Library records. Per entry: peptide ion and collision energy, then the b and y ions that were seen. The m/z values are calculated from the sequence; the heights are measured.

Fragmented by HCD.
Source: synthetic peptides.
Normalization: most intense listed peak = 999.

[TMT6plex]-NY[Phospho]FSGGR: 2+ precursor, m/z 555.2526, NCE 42
175.119 999 y1
232.140 160 y2
289.162 230 y3
344.213 480 b1
376.194 210 y4
587.243 569 b2
734.311 210 b3
766.292 90 y6
821.343 70 b4
878.365 100 b5
935.386 250 b6

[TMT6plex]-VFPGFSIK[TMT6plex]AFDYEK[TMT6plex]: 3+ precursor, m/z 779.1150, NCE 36
329.239 749 b1
376.276 230 y1
476.307 609 b2
505.318 90 y2
573.360 20 b3
630.381 50 b4
667.915 230 b8^2+
668.382 599 y3
679.890 110 y7^2+
703.434 140 b9^2+
736.432 80 y8^2+
776.968 70 b10^2+
777.450 100 b5
779.948 110 y9^2+
783.409 170 y4
834.482 519 b11^2+
853.482 70 y10^2+
864.482 90 b6
881.993 90 y11^2+
916.013 30 b12^2+
930.519 999 y12^2+
977.566 50 b7
980.535 100 b13^2+
1001.514 240 y6
1004.053 529 y13^2+
1358.772 60 y7
1471.856 10 y8
1558.888 30 y9
1667.956 10 b11
1705.957 70 y10
1762.978 10 y11
1860.031 20 y12

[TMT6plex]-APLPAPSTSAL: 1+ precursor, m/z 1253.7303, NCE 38
203.139 40 y2
290.171 10 y3
301.207 999 b1
391.219 30 y4
398.260 490 b2
478.251 10 y5
511.344 849 b3
575.304 410 y6
608.397 80 b4
646.341 40 y7
679.434 240 b5
743.393 100 y8
856.477 10 y9
863.519 20 b7
953.530 20 y10
964.567 10 b8

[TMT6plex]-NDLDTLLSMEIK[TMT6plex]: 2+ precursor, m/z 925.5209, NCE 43
344.213 280 b1
376.276 559 y1
459.240 999 b2
489.360 320 y2
572.324 150 b3
618.402 140 y3
687.351 889 b4
749.443 110 y4
788.399 430 b5
836.475 200 y5
901.483 300 b6
949.559 100 y6
1014.567 150 b7
1062.643 50 y7
1101.599 90 b8
1163.691 40 y8
1232.639 20 b9
1361.682 50 b10
1474.766 20 b11

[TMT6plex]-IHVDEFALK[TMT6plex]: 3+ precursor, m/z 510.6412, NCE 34
240.660 220 b2^2+
245.184 30 y2^2+
290.194 70 b3^2+
343.254 160 b1
347.708 999 b4^2+
376.276 679 y1
412.229 779 b5^2+
480.313 340 b2
485.763 170 b6^2+
489.360 500 y2
521.282 40 b7^2+
560.397 310 y3
579.382 50 b3
694.409 60 b4
707.465 70 y4
823.451 70 b5
836.508 30 y5
951.535 30 y6
970.520 10 b6
1041.557 10 b7

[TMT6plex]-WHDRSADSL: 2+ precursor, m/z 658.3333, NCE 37
110.071 90 imm(H)
132.102 30 y1
219.134 40 y2
412.722 100 b4^2+
416.250 150 b1
456.238 30 b5^2+
491.756 40 b6^2+
549.270 999 b7^2+
553.308 90 b2
592.786 90 b8^2+
648.331 260 y6
668.335 240 b3
763.358 40 y7
900.417 140 y8
1097.533 10 b7

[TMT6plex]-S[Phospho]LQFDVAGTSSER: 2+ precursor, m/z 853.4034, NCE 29
175.119 619 y1
304.162 50 y2
391.194 90 y3
397.169 440 b1
478.226 90 y4
579.273 70 y5
636.295 240 y6
638.311 210 b3
707.332 320 y7
806.400 999 y8
900.407 300 b5
921.427 190 y9
999.475 110 b6
1068.496 260 y10
1070.512 110 b7
1127.534 50 b8
1196.554 210 y11
1309.638 240 y12

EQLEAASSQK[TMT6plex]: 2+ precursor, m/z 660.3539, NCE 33
258.108 569 b2
371.193 120 b3
376.276 330 y1
500.235 60 b4
504.334 290 y2
531.803 40 y8^2+
571.272 70 b5
591.366 539 y3
642.309 70 b6
678.398 999 y4
749.435 819 y5
820.473 839 y6
949.515 519 y7
1062.599 300 y8

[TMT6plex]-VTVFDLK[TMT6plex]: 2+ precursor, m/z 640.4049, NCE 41
329.239 529 b1
376.276 679 y1
430.286 879 b2
489.360 999 y2
529.355 240 b3
604.387 240 y3
676.423 120 b4
751.455 290 y4
791.450 549 b5
850.524 130 y5
904.534 80 b6
951.571 240 y6

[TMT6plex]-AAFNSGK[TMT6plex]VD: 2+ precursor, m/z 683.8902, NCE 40
301.207 999 b1
372.244 606 b2
519.313 410 b3
567.837 428 b7^2+
590.371 125 y3
617.371 285 b8^2+
633.356 357 b4
647.393 214 y4
720.388 161 b5
734.425 321 y5
777.409 178 b6
848.468 250 y6
995.536 196 y7
1066.573 232 y8

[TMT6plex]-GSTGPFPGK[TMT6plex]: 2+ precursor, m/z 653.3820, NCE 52
287.192 599 b1
374.224 839 b2
376.276 480 y1
433.297 270 y2
475.271 480 b3
530.350 999 y3
532.293 869 b4
629.346 90 b5
677.418 60 y4
774.471 30 y5
776.414 70 b6
831.493 30 y6

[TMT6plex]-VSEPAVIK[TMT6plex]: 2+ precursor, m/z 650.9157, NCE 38
329.239 769 b1
330.236 120 y4^2+
376.276 869 y1
378.763 20 y5^2+
416.271 420 b2
489.360 569 y2
545.313 979 b3
588.428 250 y3
659.465 90 y4
713.403 290 b5
756.518 999 y5
812.472 360 b6
885.561 90 y6
925.556 160 b7
972.593 360 y7